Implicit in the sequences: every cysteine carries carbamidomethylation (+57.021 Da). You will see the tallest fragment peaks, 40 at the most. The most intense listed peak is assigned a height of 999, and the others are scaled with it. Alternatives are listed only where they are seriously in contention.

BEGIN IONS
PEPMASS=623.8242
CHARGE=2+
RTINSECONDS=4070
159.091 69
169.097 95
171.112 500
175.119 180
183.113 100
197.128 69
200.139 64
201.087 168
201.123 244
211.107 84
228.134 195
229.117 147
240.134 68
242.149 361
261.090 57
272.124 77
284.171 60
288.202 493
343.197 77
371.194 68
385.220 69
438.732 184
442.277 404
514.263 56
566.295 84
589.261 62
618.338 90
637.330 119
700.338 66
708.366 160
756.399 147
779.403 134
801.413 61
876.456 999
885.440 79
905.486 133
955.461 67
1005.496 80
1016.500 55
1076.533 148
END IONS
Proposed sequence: VAAEPAAAYDLR (prob. 0.99)
PTMs: none; Formula: C55H87N15O18; Precursor error: -1.2 ppm; Intensity explained: 71%; Species: Ruegeria pomeroyi; Neutral mass: 1245.634 Da; Residues the ladder does not order: V1-A2, Y9-D10
Labelled peaks: 175.119 [y1 +R]; 288.202 [y2 +L]; 566.295 [y4 +YD]; 637.330 [y5 +A]; 708.366 [y6 +A]; 779.403 [y7 +A]; 876.456 [y8 +P]; 438.732 [y8^2+]; 1005.496 [y9 +E]; 1076.533 [y10 +A]; 171.112 [b2 +VA]; 242.149 [b3 +A]; 371.194 [b4 +E]; 385.220 [y3-H2O]; 343.197 [a4]; 169.097 [int. PA]; 201.087 [int. AE]; 201.123 [int. DL-CO]; 229.117 [int. DL]; 240.134 [int. PAA]; 272.124 [int. AAE]; 589.261 [int. PAAAYD]

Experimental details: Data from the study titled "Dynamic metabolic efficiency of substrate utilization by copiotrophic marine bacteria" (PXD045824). The study covers Alteromonas macleodii and Ruegeria pomeroyi DSS-3. Digestion: trypsin. Acquisition was done on Orbitrap Fusion.